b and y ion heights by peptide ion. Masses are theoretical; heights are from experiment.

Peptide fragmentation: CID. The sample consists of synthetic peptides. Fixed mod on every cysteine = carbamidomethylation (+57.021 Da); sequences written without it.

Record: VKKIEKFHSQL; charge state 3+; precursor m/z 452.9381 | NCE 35
565.322   100 (y9++)
613.356   89 (b10++)
505.811   24 (b8++)
629.369   24 (y10++)
549.327   13 (b9++)
437.281   11 (b7++)
501.274   11 (y8++)
444.732   10 (y7++)
228.171   8 (b2)
347.193   7 (y3)
363.747   6 (b6++)
242.629   5 (y4++)
380.211   5 (y6++)
631.320   5 (y5)
356.266   3 (b3)
484.251   3 (y4)
598.392   3 (b5)
759.415   3 (y6)
132.102   2 (y1)
260.160   2 (y2)
299.700   2 (b5++)
316.164   2 (y5++)
469.350   2 (b4)
888.457   2 (y7)

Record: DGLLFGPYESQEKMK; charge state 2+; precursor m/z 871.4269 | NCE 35
1196.562   100 (y10)
813.913   60 (y14++)
1139.540   44 (y9)
1343.630   42 (y11)
672.319   29 (y11++)
728.861   25 (y12++)
750.381   14 (y6)
598.784   13 (y10++)
286.140   10 (b3)
399.224   6 (b4)
570.274   6 (y9++)
1456.714   5 (y12)
546.292   4 (b5)
785.403   4 (y13++)
879.424   4 (y7)
992.472   4 (b9)
1336.606   4 (b12)
1595.741   4 (b14)
406.248   3 (y3)
603.314   3 (b6)
663.349   3 (y5)
863.430   3 (b8)
1042.487   3 (y8)
278.153   2 (y2)
535.291   2 (y4)
1464.701   2 (b13)
1207.563   1 (b11)

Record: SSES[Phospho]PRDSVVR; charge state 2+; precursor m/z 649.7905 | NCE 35
414.738   100 (y7++)
460.288   39 (y4)
498.237   23 (y8++)
839.293   13 (b7)
1124.510   12 (y9)
575.315   10 (y5)
562.758   9 (y9++)
606.274   9 (y10++)
568.165   8 (b5)
828.469   8 (y7)
373.256   6 (y3)
304.114   5 (b3)
926.325   4 (b8)
274.187   3 (y2)
724.266   3 (b6)
1025.394   3 (b9)
288.161   2 (y5++)
471.112   2 (b4)
995.467   2 (y8)
463.666   1 (b8++)
731.416   1 (y6)

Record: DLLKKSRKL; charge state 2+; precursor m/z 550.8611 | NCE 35
493.348   100 (y8++)
631.425   92 (y5)
485.314   84 (b8++)
436.806   54 (y7++)
503.330   45 (y4)
759.520   39 (y6)
380.264   26 (y6++)
229.118   20 (b2)
342.202   10 (b3)
841.525   8 (b7)
416.298   6 (y3)
598.392   6 (b5)
872.604   6 (y7)
260.197   5 (y2)
421.266   3 (b7++)
470.297   2 (b4)
685.424   2 (b6)
343.216   1 (b6++)

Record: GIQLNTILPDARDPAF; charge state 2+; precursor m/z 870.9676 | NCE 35
888.421   100 (y8)
853.514   52 (b8)
1001.505   52 (y9)
788.428   25 (b15++)
676.341   17 (y6)
740.430   15 (b7)
1114.589   11 (y10)
1407.759   11 (b13)
605.304   10 (y5)
1215.637   8 (y11)
1292.732   7 (b12)
721.886   6 (y13++)
791.368   6 (y7)
1329.680   6 (y12)
627.346   5 (b6)
704.383   5 (b13++)
785.915   5 (y14++)
1136.631   5 (b11)
334.176   4 (y3)
449.203   4 (y4)
412.255   3 (b4)
526.298   3 (b5)
752.910   3 (b14++)
842.457   3 (y15++)
1065.594   3 (b10)
1442.764   3 (y13)
299.171   2 (b3)
646.870   2 (b12++)
665.344   2 (y12++)
950.567   2 (b9)
608.322   1 (y11++)

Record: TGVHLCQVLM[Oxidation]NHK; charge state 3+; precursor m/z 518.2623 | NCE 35
648.321   100 (y10++)
658.334   96 (y5)
545.250   43 (y4)
796.377   37 (b7)
398.215   30 (y3)
697.855   24 (y11++)
508.288   23 (b5)
895.445   23 (b8)
757.403   21 (y6)
448.226   20 (b8++)
579.792   19 (y9++)
703.837   17 (b12++)
726.366   17 (y12++)
668.318   14 (b6)
329.671   11 (y5++)
379.205   10 (y6++)
395.204   10 (b4)
504.768   9 (b9++)
443.234   6 (y7++)
159.076   4 (b2)
258.145   4 (b3)
578.286   4 (b10++)
284.172   3 (y2)
334.663   3 (b6++)
885.461   3 (y7)
273.129   1 (y4++)
523.250   1 (y8++)
635.308   1 (b11++)
1008.530   1 (b9)

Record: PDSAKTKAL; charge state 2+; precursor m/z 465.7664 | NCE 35
400.219   100 (b8++)
718.446   97 (y7)
213.087   51 (b2)
364.701   35 (b7++)
359.727   32 (y7++)
728.394   32 (b7)
417.240   27 (y8++)
432.282   27 (y4)
560.377   22 (y5)
203.139   19 (y2)
499.251   19 (b5)
833.473   19 (y8)
631.414   16 (y6)
300.119   14 (b3)
331.234   11 (y3)
799.431   11 (b8)
371.156   8 (b4)
600.299   3 (b6)

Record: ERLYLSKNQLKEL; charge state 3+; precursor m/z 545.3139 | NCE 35
502.324   100 (y4)
744.425   84 (y6)
687.399   67 (b11++)
675.382   48 (b5)
623.351   36 (b10++)
762.414   35 (b6)
752.946   25 (y12++)
562.298   21 (b4)
751.920   21 (b12++)
890.509   20 (b7)
389.239   15 (y3)
480.280   15 (y8++)
566.809   12 (b9++)
536.822   10 (y9++)
436.764   9 (y7++)
630.382   9 (y5)
372.716   8 (y6++)
618.353   8 (y10++)
261.145   6 (y2)
399.235   6 (b3)
872.520   6 (y7)
195.123   5 (y3++)
445.758   5 (b7++)
959.552   5 (y8)
338.195   4 (b5++)
381.711   4 (b6++)
286.151   3 (b2)
315.695   2 (y5++)
1004.552   2 (b8)
1245.695   1 (b10)